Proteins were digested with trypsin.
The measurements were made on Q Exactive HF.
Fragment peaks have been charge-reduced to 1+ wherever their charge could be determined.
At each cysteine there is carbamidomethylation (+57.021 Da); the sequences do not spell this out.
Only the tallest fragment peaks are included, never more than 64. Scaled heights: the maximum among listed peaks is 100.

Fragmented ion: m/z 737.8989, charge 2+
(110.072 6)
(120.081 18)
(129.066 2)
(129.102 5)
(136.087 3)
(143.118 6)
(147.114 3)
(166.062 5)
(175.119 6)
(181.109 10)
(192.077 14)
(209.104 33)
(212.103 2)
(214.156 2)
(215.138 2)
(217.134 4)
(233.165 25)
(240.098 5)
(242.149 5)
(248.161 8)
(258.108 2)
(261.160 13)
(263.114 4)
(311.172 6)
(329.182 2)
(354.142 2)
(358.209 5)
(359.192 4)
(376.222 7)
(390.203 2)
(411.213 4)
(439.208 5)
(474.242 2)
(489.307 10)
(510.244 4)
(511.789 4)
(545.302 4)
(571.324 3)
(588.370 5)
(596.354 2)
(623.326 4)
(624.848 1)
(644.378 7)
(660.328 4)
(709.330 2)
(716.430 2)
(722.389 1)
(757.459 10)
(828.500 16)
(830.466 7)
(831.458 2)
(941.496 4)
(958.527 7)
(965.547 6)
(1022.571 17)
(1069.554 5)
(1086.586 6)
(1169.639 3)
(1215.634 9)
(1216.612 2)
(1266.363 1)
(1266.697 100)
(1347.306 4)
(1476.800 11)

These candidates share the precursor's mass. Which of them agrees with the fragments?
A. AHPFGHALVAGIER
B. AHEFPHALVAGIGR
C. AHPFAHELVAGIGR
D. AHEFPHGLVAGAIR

A
Count the b and y ions that match: 12 for A, 3 for B, 6 for C and 3 for D.

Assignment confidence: confident
Marked peaks: imm H = 110.072, imm F = 120.081, AG internal = 129.066, y1 = 175.119, a2 = 181.109, b2 = 209.104, AGI internal = 242.149, HPFG internal = 439.208, b5 = 510.244, y10 2+ = 511.789, y5 = 545.302, PFGHAL internal = 623.326, y12-H2O 2+ = 624.848, y6 = 644.378, y7 = 757.459, y8 = 828.500, y9 = 965.547, y10 = 1022.571, y11 = 1169.639, y12 = 1266.697